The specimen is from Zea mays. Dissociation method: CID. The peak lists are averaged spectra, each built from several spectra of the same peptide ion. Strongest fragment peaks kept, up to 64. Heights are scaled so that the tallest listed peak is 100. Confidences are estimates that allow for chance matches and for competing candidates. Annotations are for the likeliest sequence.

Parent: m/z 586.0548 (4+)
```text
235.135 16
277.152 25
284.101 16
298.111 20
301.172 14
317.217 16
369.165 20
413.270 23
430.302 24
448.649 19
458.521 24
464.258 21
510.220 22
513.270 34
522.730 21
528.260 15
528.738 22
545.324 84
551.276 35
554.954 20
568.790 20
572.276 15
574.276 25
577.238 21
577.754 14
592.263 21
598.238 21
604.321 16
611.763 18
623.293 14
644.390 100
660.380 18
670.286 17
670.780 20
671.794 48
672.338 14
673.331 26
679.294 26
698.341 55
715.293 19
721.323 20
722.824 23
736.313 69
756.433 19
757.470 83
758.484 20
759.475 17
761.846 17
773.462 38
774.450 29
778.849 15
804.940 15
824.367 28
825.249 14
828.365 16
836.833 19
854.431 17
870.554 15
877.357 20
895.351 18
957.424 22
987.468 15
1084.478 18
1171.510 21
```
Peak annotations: y3 (317.217) | y4 (430.302) | y5 (545.324) | y6 (644.390) | y7 (757.470) | y8 (870.554) | b2 (277.152) | b6(2+) (369.165) | b7 (824.367) | b9 (1084.478) | b10 (1171.510) | b11(2+) (679.294) | b12(2+) (736.313) | y4-NH3 (413.270) | b10-H2O(2+) (577.238) | b11-H2O(2+) (670.286) | b11-H2O(2+) iso1 (670.780) | y7 iso1 (758.484) | y7 iso2 (759.475)
Putative peptide: YLGHEHSPYSWNLLVDILGK [99%]
Modified residues: none; Molecular formula: C110H161N27O30; Calculated mass: 2340.1903 Da